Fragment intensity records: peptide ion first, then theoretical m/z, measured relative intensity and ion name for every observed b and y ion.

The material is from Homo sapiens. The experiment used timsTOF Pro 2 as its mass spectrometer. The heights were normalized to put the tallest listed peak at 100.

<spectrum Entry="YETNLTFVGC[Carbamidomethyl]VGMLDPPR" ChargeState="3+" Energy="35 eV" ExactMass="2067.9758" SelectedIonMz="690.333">
<peak_mz>484.251 597.336 621.288 722.336 728.376 785.397 869.404</peak_mz>
<rel_int>73 63 97 100 69 39 83</rel_int>
<ann>"y4+" "y5+" "b5+" "b6+" "y6+" "y7+" "b7+"</ann>
</spectrum>

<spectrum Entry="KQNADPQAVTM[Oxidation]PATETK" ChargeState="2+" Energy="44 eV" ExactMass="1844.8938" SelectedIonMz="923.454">
<peak_mz>442.241 557.268 646.341 782.379 894.424 952.485 993.492 1289.641</peak_mz>
<rel_int>95 47 100 85 52 82 40 38</rel_int>
<ann>"b4+" "b5+" "y6+" "b7+" "y8+" "b9+" "y9+" "y12+"</ann>
</spectrum>

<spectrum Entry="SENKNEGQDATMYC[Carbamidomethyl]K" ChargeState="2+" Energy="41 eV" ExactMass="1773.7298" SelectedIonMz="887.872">
<peak_mz>307.143 470.207 573.263 601.247 702.295 702.305 773.332 887.385 888.359 1002.412 1316.525 1468.601</peak_mz>
<rel_int>61 54 76 46 88 100 26 100 65 64 18 17</rel_int>
<ann>"y2+" "y3+" "b5+" "y4+" "y5+" "b6+" "y6+" "b8+" "y7+" "b9+" "y11+" "b13+"</ann>
</spectrum>

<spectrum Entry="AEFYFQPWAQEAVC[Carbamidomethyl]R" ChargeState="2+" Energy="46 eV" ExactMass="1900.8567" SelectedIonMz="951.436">
<peak_mz>335.150 348.155 505.255 511.219 634.298 658.287 762.356 786.346 833.393 883.398 1019.473 1069.478 1116.526 1244.584 1391.652</peak_mz>
<rel_int>66 56 76 66 97 73 63 28 100 39 66 42 96 6 43</rel_int>
<ann>"y2+" "b3+" "y4+" "b4+" "y5+" "b5+" "y6+" "b6+" "y7+" "b7+" "y8+" "b8+" "y9+" "y10+" "y11+"</ann>
</spectrum>

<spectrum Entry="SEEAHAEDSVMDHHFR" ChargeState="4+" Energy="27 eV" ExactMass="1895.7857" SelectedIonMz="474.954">
<peak_mz>230.127 277.614 298.656 313.132 322.187 346.124 356.170 417.162 421.690 435.167 459.246 471.224 478.683 514.740 554.221 572.254 596.305 625.258 636.775 651.251 672.294 711.332 740.823 754.300 776.341 842.373 869.327 941.441 956.359 1028.473 1055.428 1143.500 1272.543 1343.580</peak_mz>
<rel_int>18 17 26 15 34 17 17 6 57 11 100 24 9 34 14 43 100 9 37 11 51 71 24 21 16 67 13 11 6 8 10 7 6 7</rel_int>
<ann>"y3++" "b5++" "y4++" "b6++" "y2+" "b3+" "y5++" "b4+" "y6++" "b8++" "y3+" "y7++" "b9++" "y8++" "b5+" "y9++" "y4+" "b6+" "y10++" "b12++" "y11++" "y5+" "y12++" "b7+" "y13++" "y6+" "b8+" "y7+" "b9+" "y8+" "b10+" "y9+" "y10+" "y11+"</ann>
</spectrum>